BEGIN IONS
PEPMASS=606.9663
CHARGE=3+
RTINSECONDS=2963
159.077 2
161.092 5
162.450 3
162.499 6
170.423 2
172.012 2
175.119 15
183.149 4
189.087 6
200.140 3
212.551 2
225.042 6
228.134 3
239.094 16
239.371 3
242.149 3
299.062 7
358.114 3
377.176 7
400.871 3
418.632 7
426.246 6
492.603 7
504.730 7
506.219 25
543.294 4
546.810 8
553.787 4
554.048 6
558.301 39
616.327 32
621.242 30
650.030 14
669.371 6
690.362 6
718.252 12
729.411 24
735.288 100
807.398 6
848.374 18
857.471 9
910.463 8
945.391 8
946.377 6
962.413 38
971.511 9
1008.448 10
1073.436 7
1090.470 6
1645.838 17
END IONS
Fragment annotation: 175.119 [y1 +R]; 377.176 [y3 +SD]; 506.219 [y4 +E]; 621.242 [y5 +D]; 735.288 [y6 +N]; 848.374 [y7 +L]; 962.413 [y8 +N]; 1090.470 [y9 +Q]; 189.087 [b2 +ST]; 616.327 [b6]; 729.411 [b7 +L]; 857.471 [b8 +Q]; 971.511 [b9 +N]; 945.391 [y8-NH3]; 1073.436 [y9-NH3]; 161.092 [a2]; 159.077 [int(TG)]; 200.140 [int(NL-CO)]; 228.134 [int(NL)]; 242.149 [int(LQ)]
Candidate: STGKEILQNLNDESDR
Match confidence: 0.99
Mods: none | Formula: C73H123N23O31 | Precursor error: +0.8 ppm | Matched intensity: 60% | Cleavages seen: 10 of 15 | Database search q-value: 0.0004 | Measured neutral mass: 1817.877 Da

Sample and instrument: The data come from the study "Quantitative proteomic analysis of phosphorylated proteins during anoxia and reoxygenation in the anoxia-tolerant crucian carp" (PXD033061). The biological material was derived from Carassius carassius. Recorded for this sample: material: brain; extract: phosphopeptides (TiO2 enrichment). Digestion protease: trypsin. Source instrument: Q Exactive.